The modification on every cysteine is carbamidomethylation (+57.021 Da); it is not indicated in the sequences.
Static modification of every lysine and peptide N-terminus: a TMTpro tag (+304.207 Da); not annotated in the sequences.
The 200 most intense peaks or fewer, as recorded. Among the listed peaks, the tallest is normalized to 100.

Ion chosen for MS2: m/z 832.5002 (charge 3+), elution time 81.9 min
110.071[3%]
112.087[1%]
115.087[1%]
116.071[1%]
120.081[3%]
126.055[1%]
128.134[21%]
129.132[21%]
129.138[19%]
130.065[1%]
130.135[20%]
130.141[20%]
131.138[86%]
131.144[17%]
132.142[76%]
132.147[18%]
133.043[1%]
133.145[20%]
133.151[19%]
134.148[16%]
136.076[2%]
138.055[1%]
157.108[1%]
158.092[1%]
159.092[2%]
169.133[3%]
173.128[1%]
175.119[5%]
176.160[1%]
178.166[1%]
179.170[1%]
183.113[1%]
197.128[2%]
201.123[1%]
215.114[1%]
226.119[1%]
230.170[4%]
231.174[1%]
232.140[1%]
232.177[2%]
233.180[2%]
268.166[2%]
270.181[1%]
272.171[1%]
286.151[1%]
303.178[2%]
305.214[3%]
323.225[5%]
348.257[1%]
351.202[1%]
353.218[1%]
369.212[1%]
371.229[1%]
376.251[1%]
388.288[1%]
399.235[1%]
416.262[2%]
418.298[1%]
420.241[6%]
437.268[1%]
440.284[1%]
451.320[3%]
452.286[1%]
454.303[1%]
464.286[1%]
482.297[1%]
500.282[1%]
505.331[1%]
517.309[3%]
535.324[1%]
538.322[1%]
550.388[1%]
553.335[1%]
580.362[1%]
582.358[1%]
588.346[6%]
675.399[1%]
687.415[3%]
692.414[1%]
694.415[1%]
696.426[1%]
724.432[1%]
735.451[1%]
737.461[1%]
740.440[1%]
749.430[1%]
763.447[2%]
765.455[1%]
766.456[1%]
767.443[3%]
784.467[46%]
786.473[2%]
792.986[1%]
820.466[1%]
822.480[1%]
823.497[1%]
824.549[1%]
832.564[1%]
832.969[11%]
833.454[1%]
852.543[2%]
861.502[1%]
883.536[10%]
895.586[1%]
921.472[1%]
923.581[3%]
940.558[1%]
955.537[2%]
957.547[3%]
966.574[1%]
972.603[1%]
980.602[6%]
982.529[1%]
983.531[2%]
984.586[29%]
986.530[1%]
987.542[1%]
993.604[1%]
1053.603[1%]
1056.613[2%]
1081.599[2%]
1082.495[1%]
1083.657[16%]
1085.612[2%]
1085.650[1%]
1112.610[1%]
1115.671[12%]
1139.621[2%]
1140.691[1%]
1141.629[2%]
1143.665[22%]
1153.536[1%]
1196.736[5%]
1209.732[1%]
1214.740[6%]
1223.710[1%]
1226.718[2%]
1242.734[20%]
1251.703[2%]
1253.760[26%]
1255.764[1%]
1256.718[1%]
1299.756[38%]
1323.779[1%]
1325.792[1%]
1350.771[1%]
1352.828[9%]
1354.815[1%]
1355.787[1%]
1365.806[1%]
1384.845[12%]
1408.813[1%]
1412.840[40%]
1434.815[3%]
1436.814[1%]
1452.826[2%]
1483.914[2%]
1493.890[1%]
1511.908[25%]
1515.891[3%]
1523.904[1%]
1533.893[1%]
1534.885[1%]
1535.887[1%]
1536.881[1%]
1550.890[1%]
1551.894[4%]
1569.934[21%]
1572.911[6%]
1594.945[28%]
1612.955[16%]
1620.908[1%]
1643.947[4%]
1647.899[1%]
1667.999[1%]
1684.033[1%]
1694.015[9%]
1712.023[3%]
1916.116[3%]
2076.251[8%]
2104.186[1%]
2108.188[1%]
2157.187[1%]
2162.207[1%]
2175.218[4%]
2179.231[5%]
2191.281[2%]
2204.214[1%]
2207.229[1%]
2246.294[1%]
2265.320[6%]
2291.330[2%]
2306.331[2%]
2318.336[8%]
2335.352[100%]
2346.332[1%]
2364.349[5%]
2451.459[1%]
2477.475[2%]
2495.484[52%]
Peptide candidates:
- DKAGYVGLVTVPVATLAGR | 99%
Formula: C101[13C]14H193N25[15N]4O31
Calculated monoisotopic mass: 2494.4768 Da
Precursor error: +0.8 ppm
Measured neutral mass: 2494.479 Da
Fragment assignments:
112.09,imm R-NH3
128.13,reporter
129.13,reporter
129.14,reporter
130.14,reporter
130.14,reporter
131.14,reporter
131.14,reporter
132.14,reporter
132.15,reporter
133.15,reporter
133.15,reporter
134.15,reporter
136.08,imm Y
157.11,y(1)-H2O
158.09,y(1)-NH3
169.13,internal-VP-CO
173.13,internal-VT-CO
175.12,y(1)
183.11,internal-VT-H2O
197.13,internal-VP
201.12,internal-VT
215.11,y(2)-NH3
232.14,y(2)
268.17,internal-PVA
270.18,internal-VGL
286.15,y(3)-NH3
303.18,y(3)
305.21,whole tag
369.21,internal-PVAT
371.23,internal-GLVT
399.24,y(4)-NH3
416.26,y(4)
420.24,b(1)
482.30,internal-PVATL
500.28,y(5)-NH3
517.31,y(5)
553.34,internal-PVATLA
588.35,y(6)
687.42,y(7)
724.43,internal-KAGY
766.46,y(8)-H2O
767.44,y(8)-NH3
784.47,y(8)
822.48,y(17)++
824.55,a(2)
852.54,b(2)
883.54,y(9)
895.59,a(3)
923.58,b(3)
966.57,y(10)-H2O
980.60,b(4)
984.59,y(10)
1083.66,y(11)
1115.67,a(5)
1143.67,b(5)
1196.74,y(12)
1214.74,a(6)
1242.73,b(6)
1253.76,y(13)
1299.76,b(7)
1352.83,y(14)
1384.85,a(8)
1412.84,b(8)
1483.91,a(9)
1493.89,b(9)-H2O
1511.91,b(9)
1515.89,y(15)
1572.91,y(16)
1594.95,b(10)-H2O
1612.96,b(10)
1643.95,y(17)
1684.03,a(11)
1694.02,b(11)-H2O
1712.02,b(11)
2076.25,y(18)
2495.48,parent

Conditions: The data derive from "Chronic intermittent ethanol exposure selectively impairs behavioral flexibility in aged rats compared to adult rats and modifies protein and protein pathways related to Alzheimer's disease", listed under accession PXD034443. Organism: Rattus norvegicus. Conditions of this sample: material: hippocampus; time: aged (70 weeks old at start); tmt mix: ethanol gavage and water gavage rats; fraction: 19. The digestion used trypsin. Instrument of acquisition: Q Exactive HF.